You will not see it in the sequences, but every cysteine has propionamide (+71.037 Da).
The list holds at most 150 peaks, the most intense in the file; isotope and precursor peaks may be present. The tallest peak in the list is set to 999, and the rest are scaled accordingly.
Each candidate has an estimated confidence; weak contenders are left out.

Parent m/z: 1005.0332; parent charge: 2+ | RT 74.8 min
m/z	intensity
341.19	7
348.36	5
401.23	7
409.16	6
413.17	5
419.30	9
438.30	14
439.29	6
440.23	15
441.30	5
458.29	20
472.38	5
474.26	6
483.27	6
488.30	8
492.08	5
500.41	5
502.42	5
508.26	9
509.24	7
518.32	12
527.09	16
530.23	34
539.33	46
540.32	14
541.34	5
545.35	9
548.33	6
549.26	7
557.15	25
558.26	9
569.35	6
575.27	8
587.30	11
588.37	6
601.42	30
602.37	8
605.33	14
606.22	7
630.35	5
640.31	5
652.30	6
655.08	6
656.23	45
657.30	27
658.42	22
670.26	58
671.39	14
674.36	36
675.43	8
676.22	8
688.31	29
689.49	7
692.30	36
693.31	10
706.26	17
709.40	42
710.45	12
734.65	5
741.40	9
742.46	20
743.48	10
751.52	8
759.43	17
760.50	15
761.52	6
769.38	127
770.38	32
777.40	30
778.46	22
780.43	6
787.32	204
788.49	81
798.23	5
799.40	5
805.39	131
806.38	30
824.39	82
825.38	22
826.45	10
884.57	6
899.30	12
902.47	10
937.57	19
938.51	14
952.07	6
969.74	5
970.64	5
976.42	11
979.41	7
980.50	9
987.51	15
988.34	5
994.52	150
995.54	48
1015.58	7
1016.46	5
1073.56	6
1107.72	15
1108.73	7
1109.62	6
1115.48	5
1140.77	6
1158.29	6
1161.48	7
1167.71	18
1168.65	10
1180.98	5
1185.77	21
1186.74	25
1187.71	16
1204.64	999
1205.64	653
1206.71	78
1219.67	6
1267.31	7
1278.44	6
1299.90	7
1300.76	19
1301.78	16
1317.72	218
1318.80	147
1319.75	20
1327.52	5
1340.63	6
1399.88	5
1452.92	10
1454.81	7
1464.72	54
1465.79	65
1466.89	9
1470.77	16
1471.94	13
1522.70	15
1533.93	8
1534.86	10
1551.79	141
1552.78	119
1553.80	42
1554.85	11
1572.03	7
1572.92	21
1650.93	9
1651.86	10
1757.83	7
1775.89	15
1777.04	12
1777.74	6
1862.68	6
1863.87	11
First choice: AGETVSFLPIGIDGITGFSK, high
PTMs: none
Molecular formula: C92H145N21O29
Precursor error: +0.1 ppm
Intensity explained: 66%
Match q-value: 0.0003
Neutral mass: 2008.052 Da
What each peak is: 539.33 y5 | 540.32 y5 iso1 | 674.36 b7-H2O | 675.43 b7-H2O iso1 | 709.40 y7 | 710.45 y7 iso1 | 777.40 a8 | 787.32 b8-H2O | 788.49 b8-H2O iso1 | 805.39 b8 | 824.39 y8 | 825.38 y8 iso1 | 994.52 y10 | 995.54 y10 iso1 | 1185.77 b12 | 1186.74 y12-H2O | 1187.71 y12-H2O iso1 | 1204.64 y12 | 1205.64 y12 iso1 | 1317.72 y13 | 1318.80 y13 iso1 | 1464.72 y14 | 1551.79 y15 | 1552.78 y15 iso1

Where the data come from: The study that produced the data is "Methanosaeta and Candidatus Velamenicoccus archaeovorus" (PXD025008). The sample: run type: fraction series; organism: Methanosaeta and Candidatus Velamenicoccus archaeovorus (enrichment culture); material: cells; medium: methanogenic medium with limonene as carbon source; fraction: gel slice 02. Digestion protease: trypsin. MS/MS on LTQ Orbitrap Velos, fragmentation by CID. Expect fragment mass errors of up to 0.5 m/z.